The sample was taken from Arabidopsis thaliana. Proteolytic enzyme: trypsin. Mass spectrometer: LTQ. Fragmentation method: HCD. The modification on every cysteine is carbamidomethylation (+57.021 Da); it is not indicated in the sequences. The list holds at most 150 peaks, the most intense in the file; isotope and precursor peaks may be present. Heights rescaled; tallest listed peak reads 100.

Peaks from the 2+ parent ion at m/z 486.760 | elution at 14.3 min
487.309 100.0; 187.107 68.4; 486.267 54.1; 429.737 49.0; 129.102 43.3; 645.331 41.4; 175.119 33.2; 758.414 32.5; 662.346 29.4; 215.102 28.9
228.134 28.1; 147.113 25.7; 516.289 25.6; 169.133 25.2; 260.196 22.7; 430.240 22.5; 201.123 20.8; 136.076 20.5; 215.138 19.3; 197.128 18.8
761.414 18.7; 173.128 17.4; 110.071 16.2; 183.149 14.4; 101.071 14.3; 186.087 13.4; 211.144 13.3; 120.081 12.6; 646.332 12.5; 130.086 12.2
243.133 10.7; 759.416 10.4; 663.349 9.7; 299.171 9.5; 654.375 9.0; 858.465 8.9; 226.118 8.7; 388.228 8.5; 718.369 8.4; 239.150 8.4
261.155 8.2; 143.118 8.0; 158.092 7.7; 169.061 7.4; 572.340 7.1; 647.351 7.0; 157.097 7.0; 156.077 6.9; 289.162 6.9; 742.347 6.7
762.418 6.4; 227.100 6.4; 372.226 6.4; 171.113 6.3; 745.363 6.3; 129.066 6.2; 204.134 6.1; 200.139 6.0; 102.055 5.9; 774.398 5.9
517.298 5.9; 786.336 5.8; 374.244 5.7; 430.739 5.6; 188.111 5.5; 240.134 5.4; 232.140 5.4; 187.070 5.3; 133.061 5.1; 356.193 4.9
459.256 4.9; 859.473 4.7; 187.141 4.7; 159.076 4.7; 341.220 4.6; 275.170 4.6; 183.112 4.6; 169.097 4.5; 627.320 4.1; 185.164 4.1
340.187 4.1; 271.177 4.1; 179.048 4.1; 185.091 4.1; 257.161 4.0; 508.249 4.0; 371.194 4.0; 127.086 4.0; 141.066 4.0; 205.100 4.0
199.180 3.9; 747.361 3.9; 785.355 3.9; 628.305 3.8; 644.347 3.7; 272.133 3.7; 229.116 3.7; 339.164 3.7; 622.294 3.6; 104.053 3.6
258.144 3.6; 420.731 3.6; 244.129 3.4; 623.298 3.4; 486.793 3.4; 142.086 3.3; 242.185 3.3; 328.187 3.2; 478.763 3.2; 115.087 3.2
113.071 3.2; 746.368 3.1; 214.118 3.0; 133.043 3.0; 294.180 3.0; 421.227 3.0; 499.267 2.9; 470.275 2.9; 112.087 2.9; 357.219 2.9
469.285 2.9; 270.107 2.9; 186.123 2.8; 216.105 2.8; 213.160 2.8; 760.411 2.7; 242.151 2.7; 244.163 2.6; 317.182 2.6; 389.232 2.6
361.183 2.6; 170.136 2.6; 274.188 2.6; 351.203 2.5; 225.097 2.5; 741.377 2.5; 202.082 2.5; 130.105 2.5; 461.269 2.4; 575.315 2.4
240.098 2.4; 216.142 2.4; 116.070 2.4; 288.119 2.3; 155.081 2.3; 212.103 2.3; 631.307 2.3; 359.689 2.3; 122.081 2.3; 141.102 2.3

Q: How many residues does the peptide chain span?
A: The peptide has 8 residues.

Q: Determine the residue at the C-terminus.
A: Arginine, written R.

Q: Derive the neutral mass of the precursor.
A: 971.505 Da, the result of (m/z minus 1.00728) times 2.

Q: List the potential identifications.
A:
  DVIEQVNR - 99%

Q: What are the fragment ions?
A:
- 101.071: immonium Q
- 102.055: immonium E
- 112.087: immonium R-NH3
- 158.092: y1-NH3
- 175.119: y1
- 187.107: a2
- 188.111: a2 13C
- 215.102: b2
- 216.105: b2 13C
- 272.133: y2-NH3
- 289.162: y2
- 328.187: b3
- 371.194: y6-NH3 2+
- 388.228: y3
- 389.232: y3 13C
- 420.731: y7-NH3 2+
- 499.267: y4-NH3
- 516.289: y4
- 627.320: y5-H2O
- 628.305: y5-NH3
- 645.331: y5
- 646.332: y5 13C
- 758.414: y6
- 759.416: y6 13C
Probable second peptide in the scan: LPVSNSLNK, charge 2, m/z 486.28; its peaks: y1 147.113, b2 211.144, y2 261.155, y4 461.269, y5 575.315, y6 662.346, y7 761.414, y8 858.465